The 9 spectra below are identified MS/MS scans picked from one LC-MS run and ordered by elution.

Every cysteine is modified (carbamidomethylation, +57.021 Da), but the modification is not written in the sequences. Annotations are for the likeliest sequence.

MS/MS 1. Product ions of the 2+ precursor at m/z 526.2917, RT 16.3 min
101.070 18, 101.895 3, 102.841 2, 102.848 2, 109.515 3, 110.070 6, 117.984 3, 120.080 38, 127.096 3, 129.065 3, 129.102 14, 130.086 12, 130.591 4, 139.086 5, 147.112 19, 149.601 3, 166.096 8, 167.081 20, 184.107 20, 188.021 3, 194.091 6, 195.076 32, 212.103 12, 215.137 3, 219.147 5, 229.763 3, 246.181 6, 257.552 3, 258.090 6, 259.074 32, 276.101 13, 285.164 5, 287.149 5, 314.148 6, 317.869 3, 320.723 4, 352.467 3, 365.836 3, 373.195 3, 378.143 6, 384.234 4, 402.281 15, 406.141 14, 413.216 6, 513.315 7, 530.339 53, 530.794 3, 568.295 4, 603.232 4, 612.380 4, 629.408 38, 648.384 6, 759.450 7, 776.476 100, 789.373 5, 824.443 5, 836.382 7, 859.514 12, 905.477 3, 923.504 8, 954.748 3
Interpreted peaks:
y1 147.11
y2 246.18
y3 402.28
y4 530.34
y5 629.41
y6 776.48
y7 923.50
b2 276.10
y1-18 129.10
y1-17 130.09
y4-17 513.32
y5-17 612.38
y6-17 759.45
y7-64 859.51
b2-64 212.10
b2-18 258.09
b2-17 259.07
b3-17 406.14
b6-17 789.37
a1 101.07
int. QR 285.16
int. VQR 384.23
F immonium 120.08
Best candidate: QM[+15.9949]FVQRVK
Reliability: 0.99
Observed mass: 1050.569 Da

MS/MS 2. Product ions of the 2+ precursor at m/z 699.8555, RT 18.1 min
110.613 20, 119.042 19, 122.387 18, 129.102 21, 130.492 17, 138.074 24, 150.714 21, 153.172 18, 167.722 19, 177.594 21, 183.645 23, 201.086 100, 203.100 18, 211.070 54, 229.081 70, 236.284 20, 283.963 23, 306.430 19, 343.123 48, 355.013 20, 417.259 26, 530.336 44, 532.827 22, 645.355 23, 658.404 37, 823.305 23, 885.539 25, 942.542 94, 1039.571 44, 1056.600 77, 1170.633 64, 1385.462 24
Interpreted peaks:
y3 417.26
y4 530.34
y5 658.40
y7 885.54
y8 942.54
y9 1056.60
y10 1170.63
b2 229.08
b3 343.12
y1-18 129.10
y9-17 1039.57
b2-18 211.07
a2 201.09
Best candidate: [+42.0106]-DANNGNLQLRNK
Reliability: 0.99
Observed mass: 1397.696 Da

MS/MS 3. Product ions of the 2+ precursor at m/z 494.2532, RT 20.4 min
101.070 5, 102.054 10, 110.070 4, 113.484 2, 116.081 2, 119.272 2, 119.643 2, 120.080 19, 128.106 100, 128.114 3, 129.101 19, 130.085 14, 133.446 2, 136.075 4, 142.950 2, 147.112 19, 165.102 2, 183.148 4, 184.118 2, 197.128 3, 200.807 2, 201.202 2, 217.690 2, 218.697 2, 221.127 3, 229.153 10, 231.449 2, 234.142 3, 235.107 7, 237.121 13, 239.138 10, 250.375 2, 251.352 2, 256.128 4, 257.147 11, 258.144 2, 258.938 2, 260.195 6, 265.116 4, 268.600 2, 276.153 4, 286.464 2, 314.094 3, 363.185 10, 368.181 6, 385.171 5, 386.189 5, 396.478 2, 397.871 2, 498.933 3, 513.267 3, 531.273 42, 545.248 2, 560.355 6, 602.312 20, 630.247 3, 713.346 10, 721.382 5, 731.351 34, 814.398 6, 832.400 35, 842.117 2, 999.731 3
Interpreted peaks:
y1 147.11
y2 276.15
y3 363.19
y5 531.27
y6 602.31
y7 731.35
y8 832.40
b2 257.15
b3 386.19
y1-18 129.10
y1-17 130.09
y2-18 258.14
y5-18 513.27
y7-18 713.35
b2-18 239.14
b3-18 368.18
a1 128.11
a2 229.15
int. PAS 256.13
int. PASE 385.17
E immonium 102.05
Best candidate: [+42.0106]-ITEAPASEK
Reliability: 0.99
Observed mass: 986.492 Da

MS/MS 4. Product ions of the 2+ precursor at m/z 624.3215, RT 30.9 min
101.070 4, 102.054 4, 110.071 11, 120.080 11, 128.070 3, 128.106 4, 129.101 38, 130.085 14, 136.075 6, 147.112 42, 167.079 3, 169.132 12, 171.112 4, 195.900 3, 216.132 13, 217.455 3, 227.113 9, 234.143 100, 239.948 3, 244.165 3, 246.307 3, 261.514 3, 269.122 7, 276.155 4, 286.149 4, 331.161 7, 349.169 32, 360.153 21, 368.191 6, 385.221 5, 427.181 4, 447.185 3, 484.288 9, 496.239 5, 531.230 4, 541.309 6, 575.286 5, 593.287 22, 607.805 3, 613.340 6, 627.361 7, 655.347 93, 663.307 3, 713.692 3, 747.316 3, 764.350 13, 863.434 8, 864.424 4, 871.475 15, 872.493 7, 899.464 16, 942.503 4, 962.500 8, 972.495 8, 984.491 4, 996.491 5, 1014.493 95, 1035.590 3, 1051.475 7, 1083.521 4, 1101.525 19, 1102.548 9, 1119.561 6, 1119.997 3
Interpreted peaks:
y1 147.11
y2 234.14
y3 349.17
y4 496.24
y5 593.29
y7 764.35
y8 863.43
y9 962.50
b2 286.15
b3 385.22
b4 484.29
b5 541.31
b6 655.35
b8 899.46
b9 1014.49
b10 1101.53
y1-18 129.10
y1-17 130.09
y2-18 216.13
y3-18 331.16
y5-18 575.29
y7-17 747.32
b2-17 269.12
b3-17 368.19
b9-18 996.49
b10-18 1083.52
a1 102.05
a8 871.48
int. PFD 360.15
int. PFDS 447.19
F immonium 120.08
Best candidate: [+42.0106]-SRVVGNPFDSK
Reliability: 0.99
Observed mass: 1246.628 Da

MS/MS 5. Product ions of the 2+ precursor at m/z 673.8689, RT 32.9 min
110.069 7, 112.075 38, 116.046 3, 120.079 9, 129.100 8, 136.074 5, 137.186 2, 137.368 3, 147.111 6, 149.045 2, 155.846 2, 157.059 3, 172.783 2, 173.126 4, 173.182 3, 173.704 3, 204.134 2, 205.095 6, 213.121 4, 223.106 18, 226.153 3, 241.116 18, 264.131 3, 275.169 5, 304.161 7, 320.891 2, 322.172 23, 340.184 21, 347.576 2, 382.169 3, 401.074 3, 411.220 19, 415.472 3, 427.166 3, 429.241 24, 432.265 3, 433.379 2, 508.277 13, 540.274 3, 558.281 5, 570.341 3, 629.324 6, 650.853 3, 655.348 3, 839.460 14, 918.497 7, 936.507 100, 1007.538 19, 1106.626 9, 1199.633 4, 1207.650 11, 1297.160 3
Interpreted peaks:
y1 147.11
y2 204.13
y3 275.17
y5 429.24
y6 558.28
y7 629.32
y9 839.46
y10 936.51
y11 1007.54
y12 1106.63
y13 1207.65
b2 241.12
b3 340.18
b4 411.22
b5 508.28
b9 918.50
y1-18 129.10
y6-18 540.27
b2-18 223.11
b3-18 322.17
a1 112.08
a2 213.12
Best candidate: [+42.0106]-PTVAPPLAEPGAGK
Reliability: 0.99
Observed mass: 1345.723 Da

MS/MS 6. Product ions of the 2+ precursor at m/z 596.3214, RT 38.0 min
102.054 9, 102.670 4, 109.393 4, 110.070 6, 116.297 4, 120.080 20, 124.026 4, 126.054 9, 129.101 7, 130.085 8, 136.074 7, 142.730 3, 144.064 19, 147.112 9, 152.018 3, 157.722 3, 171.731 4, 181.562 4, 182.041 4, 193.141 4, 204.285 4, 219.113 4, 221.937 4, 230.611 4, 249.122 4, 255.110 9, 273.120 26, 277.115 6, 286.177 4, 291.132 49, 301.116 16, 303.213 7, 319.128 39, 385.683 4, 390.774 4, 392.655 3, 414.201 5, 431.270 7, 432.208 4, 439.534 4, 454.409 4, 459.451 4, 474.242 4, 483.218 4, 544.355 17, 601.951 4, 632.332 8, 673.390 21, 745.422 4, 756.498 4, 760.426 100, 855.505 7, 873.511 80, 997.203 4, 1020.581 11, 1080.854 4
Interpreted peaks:
y1 147.11
y2 303.21
y3 431.27
y4 544.36
y5 673.39
y6 760.43
y7 873.51
y8 1020.58
b2 319.13
b3 432.21
y1-18 129.10
y1-17 130.09
y7-18 855.51
b2-18 301.12
b3-18 414.20
a1 144.06
a2 291.13
E immonium 102.05
F immonium 120.08
Best candidate: [+42.0106]-EFLSELQRK
Reliability: 0.99
Observed mass: 1190.628 Da

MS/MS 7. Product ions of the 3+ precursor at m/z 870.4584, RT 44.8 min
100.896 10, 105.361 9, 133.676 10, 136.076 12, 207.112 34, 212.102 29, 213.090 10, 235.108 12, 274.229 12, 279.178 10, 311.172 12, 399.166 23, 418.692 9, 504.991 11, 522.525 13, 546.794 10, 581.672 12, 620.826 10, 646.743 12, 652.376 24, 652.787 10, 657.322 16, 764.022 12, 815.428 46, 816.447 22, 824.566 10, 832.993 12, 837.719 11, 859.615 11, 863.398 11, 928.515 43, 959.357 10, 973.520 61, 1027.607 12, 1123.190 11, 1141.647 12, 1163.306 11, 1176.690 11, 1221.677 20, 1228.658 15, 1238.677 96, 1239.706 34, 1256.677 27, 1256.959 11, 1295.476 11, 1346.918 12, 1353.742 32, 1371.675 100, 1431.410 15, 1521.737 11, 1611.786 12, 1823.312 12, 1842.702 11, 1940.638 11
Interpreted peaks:
y6 652.38
y7 815.43
y8 928.52
y9 1027.61
y10 1141.65
y11 1238.68
y12 1353.74
b2 235.11
b9 973.52
b11 1256.68
b12 1371.68
y11-17 1221.68
a2 207.11
a11 1228.66
int. NP 212.10
int. PNV 311.17
int. PWD 399.17
Y immonium 136.08
Best candidate: AYAQIRVGNPWDPNVLYGPLHTK
Reliability: 0.90
Observed mass: 2608.353 Da

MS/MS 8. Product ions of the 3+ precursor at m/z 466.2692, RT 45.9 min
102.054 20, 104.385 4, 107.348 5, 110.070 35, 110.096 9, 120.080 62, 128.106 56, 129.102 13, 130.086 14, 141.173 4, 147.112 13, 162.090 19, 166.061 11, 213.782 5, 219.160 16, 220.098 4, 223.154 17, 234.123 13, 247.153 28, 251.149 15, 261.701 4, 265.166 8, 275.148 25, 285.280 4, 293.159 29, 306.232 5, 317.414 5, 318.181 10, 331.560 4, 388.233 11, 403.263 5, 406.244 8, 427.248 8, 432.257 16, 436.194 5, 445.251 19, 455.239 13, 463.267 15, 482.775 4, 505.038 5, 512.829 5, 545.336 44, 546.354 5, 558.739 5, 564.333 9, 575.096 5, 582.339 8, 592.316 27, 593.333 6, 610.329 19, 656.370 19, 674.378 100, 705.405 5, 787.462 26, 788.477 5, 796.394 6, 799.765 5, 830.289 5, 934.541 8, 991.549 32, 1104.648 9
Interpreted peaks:
y1 147.11
y3 432.26
y4 545.34
y5 674.38
y6 787.46
y7 934.54
y8 991.55
y9 1104.65
b2 293.16
b3 406.24
b4 463.27
b5 610.33
y1-18 129.10
y1-17 130.09
y5-18 656.37
b2-18 275.15
b3-18 388.23
b4-18 445.25
b5-18 592.32
b6-18 705.41
a1 128.11
a2 265.17
a5 582.34
int. HL-28 223.15
int. HL 251.15
int. LGF 318.18
int. HLGF 455.24
E immonium 102.05
H immonium 110.07
F immonium 120.08
Best candidate: [+42.0106]-LHLGFIEIREK
Reliability: 0.99
Observed mass: 1395.786 Da

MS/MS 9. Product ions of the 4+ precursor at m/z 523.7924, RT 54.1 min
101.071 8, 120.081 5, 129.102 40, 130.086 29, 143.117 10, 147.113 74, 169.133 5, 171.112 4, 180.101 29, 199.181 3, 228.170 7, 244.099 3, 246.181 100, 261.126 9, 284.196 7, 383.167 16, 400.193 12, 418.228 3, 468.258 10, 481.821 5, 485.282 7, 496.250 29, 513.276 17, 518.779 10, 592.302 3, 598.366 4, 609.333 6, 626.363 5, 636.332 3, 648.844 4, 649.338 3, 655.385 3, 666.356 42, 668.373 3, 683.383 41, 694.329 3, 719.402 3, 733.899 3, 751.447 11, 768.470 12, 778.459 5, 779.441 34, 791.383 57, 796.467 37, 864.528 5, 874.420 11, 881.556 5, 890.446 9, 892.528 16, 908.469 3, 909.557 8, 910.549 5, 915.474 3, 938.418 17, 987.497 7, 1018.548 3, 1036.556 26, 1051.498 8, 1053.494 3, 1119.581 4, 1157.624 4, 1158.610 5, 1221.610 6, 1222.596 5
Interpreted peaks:
y1 147.11
y2 246.18
y4 418.23
y6 636.33
y9 1036.56
y9^2 518.78
y10^2 592.30
y11^2 648.84
y13^2 733.90
b3 400.19
b4 513.28
b5 626.36
b6 683.38
b7 796.47
b8 909.56
b17^3 649.34
y1-18 129.10
y1-17 130.09
y2-18 228.17
y9-18 1018.55
b3-17 383.17
b4-17 496.25
b5-17 609.33
b6-17 666.36
b7-18 778.46
b7-17 779.44
b8-17 892.53
b16-17^2 915.47
a1 101.07
a4 485.28
a5 598.37
a6 655.39
a7 768.47
a8 881.56
int. LG-28 143.12
int. LG 171.11
int. LM[+15.9949] 261.13
int. LLG 284.20
F immonium 120.08
Best candidate: QDRLLGLLM[+15.9949]PFRAFGDVK
Reliability: 0.99
Observed mass: 2091.140 Da

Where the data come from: Organism(s): Homo sapiens. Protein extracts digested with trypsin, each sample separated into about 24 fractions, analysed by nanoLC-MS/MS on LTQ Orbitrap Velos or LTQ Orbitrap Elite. The protease used was trypsin. Note that fragmentation was by HCD.